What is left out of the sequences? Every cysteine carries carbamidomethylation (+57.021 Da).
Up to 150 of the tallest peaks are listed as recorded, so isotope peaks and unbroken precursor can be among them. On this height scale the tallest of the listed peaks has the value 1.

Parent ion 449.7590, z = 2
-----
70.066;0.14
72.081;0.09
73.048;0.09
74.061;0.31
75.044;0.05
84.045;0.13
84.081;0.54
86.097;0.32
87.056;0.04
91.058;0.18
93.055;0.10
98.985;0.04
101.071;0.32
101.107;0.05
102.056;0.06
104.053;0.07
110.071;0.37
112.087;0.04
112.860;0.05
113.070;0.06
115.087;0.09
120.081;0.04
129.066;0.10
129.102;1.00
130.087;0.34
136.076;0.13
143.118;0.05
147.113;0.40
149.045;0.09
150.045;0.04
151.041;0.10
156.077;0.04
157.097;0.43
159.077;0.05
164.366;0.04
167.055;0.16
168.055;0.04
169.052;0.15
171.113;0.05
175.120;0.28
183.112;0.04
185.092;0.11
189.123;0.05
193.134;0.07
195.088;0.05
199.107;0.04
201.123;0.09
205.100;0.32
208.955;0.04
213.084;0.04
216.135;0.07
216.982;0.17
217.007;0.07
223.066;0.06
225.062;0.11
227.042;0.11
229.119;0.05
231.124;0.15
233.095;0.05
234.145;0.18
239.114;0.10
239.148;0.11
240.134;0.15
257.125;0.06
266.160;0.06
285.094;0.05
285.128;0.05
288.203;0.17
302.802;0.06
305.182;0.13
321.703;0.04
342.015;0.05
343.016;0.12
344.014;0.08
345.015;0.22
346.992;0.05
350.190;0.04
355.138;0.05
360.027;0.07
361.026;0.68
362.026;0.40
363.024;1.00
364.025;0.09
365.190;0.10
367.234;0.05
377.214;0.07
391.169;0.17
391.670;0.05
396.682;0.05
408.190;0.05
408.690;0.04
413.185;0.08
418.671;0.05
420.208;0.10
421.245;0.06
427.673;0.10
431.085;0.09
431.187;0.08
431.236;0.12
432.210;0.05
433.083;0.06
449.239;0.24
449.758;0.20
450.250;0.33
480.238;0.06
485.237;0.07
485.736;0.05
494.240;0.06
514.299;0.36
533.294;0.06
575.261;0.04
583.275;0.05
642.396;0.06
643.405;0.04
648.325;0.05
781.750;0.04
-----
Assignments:
- 70.066: immonium P
- 84.045: immonium E-H2O
- 84.081: immonium K-NH3
- 86.097: immonium L/I
- 101.071: a2
- 101.107: immonium K
- 102.056: immonium E
- 112.087: immonium R-NH3
- 129.066: b2
- 175.120: y1
- 239.114: b3-H2O
- 257.125: b3
- 288.203: y2
- 321.703: y5^2
- 377.214: y6-NH3^2
- 421.245: y7^2
- 449.758: precursor^2
- 514.299: y4
- 642.396: y5
- 643.405: y5+i
Potential peptides:
1. GAQKPELR, probability 0.95
Elemental formula: C38H67N13O12 | Calculated mass: 897.5032 Da | Precursor mass error: +0.3 ppm | Matched intensity: 20% | Bond coverage: 6 of 7 | Observed mass: 897.503 Da | Stretches of unproven order: P5-E6
Probably mixed in: TMKHTTDLDASK [z=3] - y1 147.113, b2 233.095, y2 234.145, y3 305.182, y4 420.208, y5 533.294, y6 648.325

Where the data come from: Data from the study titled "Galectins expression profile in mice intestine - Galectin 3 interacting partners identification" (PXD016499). Organism of origin: Mus musculus. Sample details: strain: C57BL/6; material: jejunum enterocytes. Proteolysis was carried out with trypsin. Fragmentation was done with HCD.